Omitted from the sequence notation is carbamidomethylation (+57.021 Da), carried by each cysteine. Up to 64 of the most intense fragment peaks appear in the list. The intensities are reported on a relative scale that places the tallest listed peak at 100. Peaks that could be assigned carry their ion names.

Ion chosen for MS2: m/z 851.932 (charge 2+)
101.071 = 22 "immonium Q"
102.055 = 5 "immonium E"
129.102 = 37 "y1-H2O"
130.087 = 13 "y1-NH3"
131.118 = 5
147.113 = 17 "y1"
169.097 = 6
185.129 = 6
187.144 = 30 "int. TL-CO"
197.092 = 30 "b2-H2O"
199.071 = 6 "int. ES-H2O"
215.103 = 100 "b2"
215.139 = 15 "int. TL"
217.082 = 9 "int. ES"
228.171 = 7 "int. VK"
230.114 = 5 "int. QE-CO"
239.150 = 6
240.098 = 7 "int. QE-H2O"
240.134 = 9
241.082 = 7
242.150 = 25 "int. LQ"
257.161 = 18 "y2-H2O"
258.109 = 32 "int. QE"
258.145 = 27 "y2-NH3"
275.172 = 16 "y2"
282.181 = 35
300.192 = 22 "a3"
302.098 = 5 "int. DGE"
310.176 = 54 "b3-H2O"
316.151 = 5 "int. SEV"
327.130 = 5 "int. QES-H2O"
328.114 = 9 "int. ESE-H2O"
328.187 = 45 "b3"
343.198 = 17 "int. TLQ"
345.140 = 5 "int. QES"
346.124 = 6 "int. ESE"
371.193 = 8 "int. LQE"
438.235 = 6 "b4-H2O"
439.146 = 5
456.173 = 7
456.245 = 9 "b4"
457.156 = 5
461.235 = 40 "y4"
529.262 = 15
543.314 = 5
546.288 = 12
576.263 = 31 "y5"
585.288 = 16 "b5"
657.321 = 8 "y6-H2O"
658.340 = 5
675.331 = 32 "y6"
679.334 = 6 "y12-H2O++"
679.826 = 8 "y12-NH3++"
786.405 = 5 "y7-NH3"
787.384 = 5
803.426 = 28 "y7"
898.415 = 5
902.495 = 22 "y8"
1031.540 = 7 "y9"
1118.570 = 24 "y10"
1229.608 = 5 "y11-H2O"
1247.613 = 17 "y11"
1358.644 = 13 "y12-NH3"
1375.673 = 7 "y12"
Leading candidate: [Acetyl]-ATLQESEVKVDGEQK
Certainty: near certain
Taxon: Mus musculus
Order not shown by the fragments: A1-T2, G12-E13

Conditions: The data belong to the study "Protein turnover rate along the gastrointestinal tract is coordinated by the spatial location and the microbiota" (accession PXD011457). Derived from Mus musculus. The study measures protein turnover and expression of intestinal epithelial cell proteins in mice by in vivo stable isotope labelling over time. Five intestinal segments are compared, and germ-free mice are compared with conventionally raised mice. Conditions of this sample: fraction: SAX fraction pH 11. For digestion, trypsin was used. The experiment used HCD for fragmentation.